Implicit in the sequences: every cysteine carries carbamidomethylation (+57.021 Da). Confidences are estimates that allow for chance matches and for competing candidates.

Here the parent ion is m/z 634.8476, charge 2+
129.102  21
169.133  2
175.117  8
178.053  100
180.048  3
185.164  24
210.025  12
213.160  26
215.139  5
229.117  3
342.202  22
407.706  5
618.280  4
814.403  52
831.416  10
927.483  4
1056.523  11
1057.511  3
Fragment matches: y1 at 175.117 | a2 at 185.164 | b2 at 213.160 | VE internal at 229.117 | b3 at 342.202 | y8 2+ at 407.706 | y6 at 618.280 | y8 at 814.403 | y9 at 927.483 | y10 at 1056.523
Best match: LVELPVGAAEDR
Match confidence: highly likely, 90%
Intensity explained: 51%; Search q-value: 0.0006; From protein: Mg-protoporphyrin IX chelatase (RAM_36195, A0A9R0P3V6); Neutral mass: 1267.681 Da; Residues the ladder does not order: L1-V2, P5-V6, G7-D11

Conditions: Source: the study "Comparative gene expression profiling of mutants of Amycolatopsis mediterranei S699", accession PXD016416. The sample was obtained from Amycolatopsis mediterranei S699. Sample details: material: cells. Protease used: trypsin. The measurements were made on Q Exactive.